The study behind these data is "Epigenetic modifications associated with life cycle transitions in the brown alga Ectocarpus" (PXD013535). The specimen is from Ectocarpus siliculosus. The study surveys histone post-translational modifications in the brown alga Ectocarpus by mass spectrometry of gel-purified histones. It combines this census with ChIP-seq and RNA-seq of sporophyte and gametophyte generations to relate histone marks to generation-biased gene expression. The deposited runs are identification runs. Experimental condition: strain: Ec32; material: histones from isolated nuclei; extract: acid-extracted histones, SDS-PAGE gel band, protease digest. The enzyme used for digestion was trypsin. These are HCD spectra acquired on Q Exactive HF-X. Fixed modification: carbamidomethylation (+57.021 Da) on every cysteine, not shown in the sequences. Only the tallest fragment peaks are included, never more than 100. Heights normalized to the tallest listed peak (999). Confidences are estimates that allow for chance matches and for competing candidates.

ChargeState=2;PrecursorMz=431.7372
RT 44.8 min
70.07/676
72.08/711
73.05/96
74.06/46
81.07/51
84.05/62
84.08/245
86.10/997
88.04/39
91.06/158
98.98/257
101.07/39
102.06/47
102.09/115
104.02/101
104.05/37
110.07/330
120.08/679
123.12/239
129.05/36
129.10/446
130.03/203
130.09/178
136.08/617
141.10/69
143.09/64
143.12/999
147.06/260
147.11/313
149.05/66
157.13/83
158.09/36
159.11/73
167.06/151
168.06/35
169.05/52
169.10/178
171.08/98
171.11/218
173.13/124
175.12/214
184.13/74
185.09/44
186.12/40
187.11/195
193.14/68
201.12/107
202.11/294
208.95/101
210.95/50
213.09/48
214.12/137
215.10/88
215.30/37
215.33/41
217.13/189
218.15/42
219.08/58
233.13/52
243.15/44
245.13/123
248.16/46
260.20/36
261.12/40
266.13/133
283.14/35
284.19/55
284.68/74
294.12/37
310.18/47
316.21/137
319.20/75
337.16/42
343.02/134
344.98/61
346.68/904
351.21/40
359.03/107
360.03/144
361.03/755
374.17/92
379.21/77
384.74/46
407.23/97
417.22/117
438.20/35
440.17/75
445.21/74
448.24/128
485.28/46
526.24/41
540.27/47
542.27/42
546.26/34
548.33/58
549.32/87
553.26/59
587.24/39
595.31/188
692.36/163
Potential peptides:
  GLPFEATK, 0.99
Matched intensity: 42%
Bond coverage: 6 of 7
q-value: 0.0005
Taxon: Ectocarpus siliculosus
Measured neutral mass: 861.460 Da
Interpreted peaks: {"a2": 143.12, "Imm-L/I": 86.10, "y6²⁺": 346.68, "Imm-F": 120.08, "Imm-P": 70.07, "y1-H2O": 129.10, "y1": 147.11, "Imm-K-NH3": 84.08, "b2": 171.11, "y5": 595.31, "y1-NH3": 130.09, "y6": 692.36, "y4": 448.24, "internal-PFE": 374.17, "y3": 319.20, "internal-PFEA": 445.21, "Imm-E-H2O": 84.05, "Imm-E": 102.06, "Imm-T": 74.06, "y2": 248.16, "internal-PFEAT": 546.26}